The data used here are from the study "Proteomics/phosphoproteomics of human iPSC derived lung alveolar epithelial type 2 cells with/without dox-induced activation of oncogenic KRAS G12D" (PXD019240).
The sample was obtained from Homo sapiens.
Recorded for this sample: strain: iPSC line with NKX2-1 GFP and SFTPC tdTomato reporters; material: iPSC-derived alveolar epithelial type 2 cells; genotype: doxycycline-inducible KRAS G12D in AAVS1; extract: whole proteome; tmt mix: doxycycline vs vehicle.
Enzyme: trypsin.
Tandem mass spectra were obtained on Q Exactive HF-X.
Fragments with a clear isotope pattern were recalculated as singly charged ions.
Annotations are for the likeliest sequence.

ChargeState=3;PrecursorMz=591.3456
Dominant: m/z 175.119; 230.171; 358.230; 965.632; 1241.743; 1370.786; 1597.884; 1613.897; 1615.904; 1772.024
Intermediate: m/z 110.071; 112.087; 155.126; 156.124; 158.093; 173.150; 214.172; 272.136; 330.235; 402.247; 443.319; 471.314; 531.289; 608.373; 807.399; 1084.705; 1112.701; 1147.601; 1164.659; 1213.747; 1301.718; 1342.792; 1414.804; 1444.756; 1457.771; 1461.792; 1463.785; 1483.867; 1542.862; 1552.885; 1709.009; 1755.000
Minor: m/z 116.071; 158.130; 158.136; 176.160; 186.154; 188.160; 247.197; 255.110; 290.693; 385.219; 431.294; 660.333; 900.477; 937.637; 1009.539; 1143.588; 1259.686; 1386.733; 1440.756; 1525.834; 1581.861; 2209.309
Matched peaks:
175.119 → y1
402.247 → y3
531.289 → y4
660.333 → y5
807.399 → y6
1164.659 → y7
1301.718 → y8
1414.804 → y9
358.230 → b1
471.314 → b2
608.373 → b3
965.632 → b4
1112.701 → b5
1241.743 → b6
1370.786 → b7
1483.867 → b8
158.093 → y1-NH3
272.136 → y2-NH3
385.219 → y3-NH3
330.235 → a1
443.319 → a2
937.637 → a4
1084.705 → a5
1213.747 → a6
1342.792 → a7
1772.024 → p
110.071 → immonium H
112.087 → immonium R-NH3
230.171 → cleaved tag
Top hit: [+229.1629]-QIHK[+229.1629]FEELNR, probability 0.99
Mods: a TMT 6/10/11-plex tag on the N-terminus and a TMT 6/10/11-plex tag on K4
Chemical formula: C74[13C]8H132N20[15N]2O21
Mass error: +0.2 ppm
Intensity explained: 62%
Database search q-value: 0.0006
Protein: Eukaryotic translation initiation factor 3 subunit L (EIF3L, Q9Y262)
Position in protein: 546-555
Protein's organism: Homo sapiens
Neutral mass: 1771.015 Da
Residues the ladder does not order: none